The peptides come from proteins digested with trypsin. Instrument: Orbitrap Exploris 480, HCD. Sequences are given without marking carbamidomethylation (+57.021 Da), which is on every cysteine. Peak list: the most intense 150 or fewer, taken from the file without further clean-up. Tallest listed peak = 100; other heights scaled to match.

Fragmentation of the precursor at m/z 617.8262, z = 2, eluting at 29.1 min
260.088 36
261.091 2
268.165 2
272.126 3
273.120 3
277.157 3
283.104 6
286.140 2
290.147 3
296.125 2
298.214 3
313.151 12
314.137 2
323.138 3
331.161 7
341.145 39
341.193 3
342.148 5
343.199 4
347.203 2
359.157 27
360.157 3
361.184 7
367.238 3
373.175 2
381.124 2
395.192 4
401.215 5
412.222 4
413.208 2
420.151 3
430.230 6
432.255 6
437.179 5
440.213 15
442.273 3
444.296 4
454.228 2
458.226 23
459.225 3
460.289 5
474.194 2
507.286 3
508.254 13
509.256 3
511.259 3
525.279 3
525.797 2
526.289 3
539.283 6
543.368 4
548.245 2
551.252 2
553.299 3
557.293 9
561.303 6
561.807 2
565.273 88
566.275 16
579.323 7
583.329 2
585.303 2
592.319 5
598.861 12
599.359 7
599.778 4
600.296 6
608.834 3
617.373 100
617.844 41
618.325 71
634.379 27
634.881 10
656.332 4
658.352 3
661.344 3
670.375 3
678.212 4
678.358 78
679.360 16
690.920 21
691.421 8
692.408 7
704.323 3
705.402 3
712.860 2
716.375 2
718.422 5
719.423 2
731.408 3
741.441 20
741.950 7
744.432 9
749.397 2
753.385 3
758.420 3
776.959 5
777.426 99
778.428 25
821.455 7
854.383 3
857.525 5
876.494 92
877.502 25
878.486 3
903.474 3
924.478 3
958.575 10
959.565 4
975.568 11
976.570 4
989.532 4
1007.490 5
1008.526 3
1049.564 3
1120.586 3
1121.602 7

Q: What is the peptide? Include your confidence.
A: {"DGSVVVLGFADR": "very strong"}

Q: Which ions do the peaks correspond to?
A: b3 260.088 | b3 isotope 261.091 | y2-NH3 273.120 | y2 290.147 | internal VVV 298.214 | a4 331.161 | b4-H2O 341.145 | b4-H2O isotope 342.148 | internal GSVV 343.199 | b4 359.157 | b4 isotope 360.157 | y3 361.184 | a5 430.230 | b5-H2O 440.213 | b5 458.226 | b5 isotope 459.225 | y4 508.254 | y4 isotope 509.256 | b6-H2O 539.283 | y5-NH3 548.245 | b6 557.293 | y5 565.273 | y5 isotope 566.275 | b7 670.375 | y6 678.358 | y6 isotope 679.360 | y7 777.426 | y7 isotope 778.428 | y8 876.494 | y8 isotope 877.502 | y9 975.568 | y9 isotope 976.570